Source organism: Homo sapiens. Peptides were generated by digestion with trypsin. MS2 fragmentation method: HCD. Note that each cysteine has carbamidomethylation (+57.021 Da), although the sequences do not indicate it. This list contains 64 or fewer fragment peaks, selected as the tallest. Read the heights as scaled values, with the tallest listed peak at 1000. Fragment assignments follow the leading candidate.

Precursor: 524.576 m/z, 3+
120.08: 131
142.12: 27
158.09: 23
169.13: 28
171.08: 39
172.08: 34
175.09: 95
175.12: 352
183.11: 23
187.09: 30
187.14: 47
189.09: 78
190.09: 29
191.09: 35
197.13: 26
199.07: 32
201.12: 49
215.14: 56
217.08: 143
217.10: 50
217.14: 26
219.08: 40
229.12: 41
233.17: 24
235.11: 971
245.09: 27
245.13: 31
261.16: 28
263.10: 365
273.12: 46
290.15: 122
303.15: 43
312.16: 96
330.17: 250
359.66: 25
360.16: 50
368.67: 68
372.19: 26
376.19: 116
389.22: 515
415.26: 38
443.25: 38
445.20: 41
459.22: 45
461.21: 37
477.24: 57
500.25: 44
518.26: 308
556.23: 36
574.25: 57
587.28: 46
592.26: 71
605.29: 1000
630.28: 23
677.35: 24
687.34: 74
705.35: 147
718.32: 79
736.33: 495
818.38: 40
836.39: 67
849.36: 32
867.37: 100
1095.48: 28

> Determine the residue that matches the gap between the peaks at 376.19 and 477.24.
The gap amounts to 101.05; the matching residue is threonine (T) at residue mass 101.05.

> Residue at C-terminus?
R, that is, arginine.

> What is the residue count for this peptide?
Number of residues: 13.

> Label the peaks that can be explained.
ion	m/z
imm(F)	120.08
y1-NH3	158.09
y1	175.12
int LT-CO	187.14
int TD-CO	189.09
int MS-CO	191.09
int LT-H2O	197.13
int TD-H2O	199.07
int DL-CO	201.12
int LT	215.14
int TD	217.08
int LM-CO	217.14
int MS	219.08
int DL	229.12
int FL-CO	233.17
a2	235.11
b2-H2O	245.09
int LM	245.13
int FL	261.16
b2	263.10
y2-NH3	273.12
y2	290.15
y5²⁺	303.15
int LTD-H2O	312.16
int LTD	330.17
y6-H2O²⁺	359.66
y6-NH3²⁺	360.16
y6²⁺	368.67
y3-NH3	372.19
b3	376.19
y3	389.22
int LTDL	443.25
b4-H2O	459.22
b4	477.24
y4-H2O	500.25
y4	518.26
y5-H2O	587.28
b5	592.26
y5	605.29
a6	677.35
b6-H2O	687.34
b6	705.35
y6-H2O	718.32
y6	736.33
b7-H2O	818.38
b7	836.39
y7-H2O	849.36
y7	867.37
y9	1095.48

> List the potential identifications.
DFLTDLMMSEVDR (confidence 0.99)